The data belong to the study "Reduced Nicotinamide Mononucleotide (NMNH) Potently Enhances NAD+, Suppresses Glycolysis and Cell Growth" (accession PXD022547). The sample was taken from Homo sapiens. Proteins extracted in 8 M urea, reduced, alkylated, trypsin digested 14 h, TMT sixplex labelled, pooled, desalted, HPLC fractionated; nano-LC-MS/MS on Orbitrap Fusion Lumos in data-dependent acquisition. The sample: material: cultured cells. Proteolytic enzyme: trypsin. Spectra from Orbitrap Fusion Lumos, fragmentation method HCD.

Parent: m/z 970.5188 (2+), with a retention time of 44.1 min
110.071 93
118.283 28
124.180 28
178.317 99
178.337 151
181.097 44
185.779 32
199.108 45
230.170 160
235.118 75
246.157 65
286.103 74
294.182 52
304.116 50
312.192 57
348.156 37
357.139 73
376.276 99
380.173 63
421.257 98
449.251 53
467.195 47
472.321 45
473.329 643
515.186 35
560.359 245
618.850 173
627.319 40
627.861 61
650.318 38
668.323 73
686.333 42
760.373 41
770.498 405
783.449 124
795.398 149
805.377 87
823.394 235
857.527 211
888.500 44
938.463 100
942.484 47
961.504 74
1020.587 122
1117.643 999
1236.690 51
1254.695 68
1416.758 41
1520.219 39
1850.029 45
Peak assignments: 110.071 (immonium H) | 181.097 (int(PT-H2O)) | 199.108 (int(PT)) | 230.170 (tag ion) | 235.118 (int(HP)) | 286.103 (b3-H2O) | 294.182 (int(PTL-H2O)) | 304.116 (b3) | 312.192 (int(PTL)) | 348.156 (int(PYS)) | 357.139 (b4-H2O) | 376.276 (y1) | 449.251 (int(PTLH)) | 473.329 (y2) | 560.359 (y3) | 618.850 (y9-H2O++) | 627.861 (y9++) | 668.323 (b7-H2O) | 686.333 (b7) | 770.498 (y5) | 783.449 (y12++) | 795.398 (a8) | 805.377 (b8-H2O) | 823.394 (b8) | 857.527 (y6) | 961.504 (precursor-H2O++) | 1020.587 (y7) | 1117.643 (y8) | 1236.690 (y9-H2O) | 1254.695 (y9)
Peptide call: SESAPTLHPYSPLSPK(+229.16)
Confidence: 99%
Alternative assignments: nothing close
PTMs: a TMT 6/10/11-plex tag on K16; Molecular formula: C85[13C]4H139N20[15N]O27; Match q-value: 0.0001; Protein's organism: Homo sapiens; Measured neutral mass: 1939.023 Da